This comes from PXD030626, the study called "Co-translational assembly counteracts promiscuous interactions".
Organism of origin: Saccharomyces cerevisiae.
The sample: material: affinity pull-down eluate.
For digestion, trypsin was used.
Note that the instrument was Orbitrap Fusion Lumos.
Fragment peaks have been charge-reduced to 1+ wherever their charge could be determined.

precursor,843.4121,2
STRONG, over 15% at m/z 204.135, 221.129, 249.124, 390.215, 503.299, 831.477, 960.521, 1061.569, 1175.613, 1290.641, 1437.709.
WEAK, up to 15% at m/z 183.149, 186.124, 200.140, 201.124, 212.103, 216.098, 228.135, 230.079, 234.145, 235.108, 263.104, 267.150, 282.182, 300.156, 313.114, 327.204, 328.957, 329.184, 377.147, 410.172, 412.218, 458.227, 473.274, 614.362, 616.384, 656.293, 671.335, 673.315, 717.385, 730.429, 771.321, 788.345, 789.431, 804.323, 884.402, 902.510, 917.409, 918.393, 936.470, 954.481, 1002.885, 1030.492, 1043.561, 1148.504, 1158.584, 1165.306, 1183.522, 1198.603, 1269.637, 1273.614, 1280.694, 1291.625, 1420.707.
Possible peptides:
1. TFFDNTETNIIWGK [0.99]
Formula: C78H112N18O24; Calculated mass: 1684.8097 Da; Mass error: -0.0 ppm; Intensity explained: 76%; Cleavages seen: 11 of 13; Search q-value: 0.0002; Source protein: Protein DOP1 (DOP1, Q03921); Protein positions: 454-467; Species: Saccharomyces cerevisiae
Assignments: y2-H2O (186.12) | int. NI-CO (200.14) | y2 (204.14) | int. NT (216.10) | a2 (221.13) | int. NI (228.14) | int. DN (230.08) | int. FD-CO (235.11) | b2 (249.12) | int. FD (263.10) | int. TNI (329.18) | int. FDN (377.15) | y3 (390.22) | int. FFD (410.17) | int. ETNI (458.23) | y4 (503.30) | y5 (616.38) | y6 (730.43) | y7 (831.48) | y8 (960.52) | y9-H2O (1043.56) | y9 (1061.57) | y10-NH3 (1158.58) | y10 (1175.61) | b10 (1183.52) | y11-NH3 (1273.61) | y11 (1290.64) | y12 (1437.71)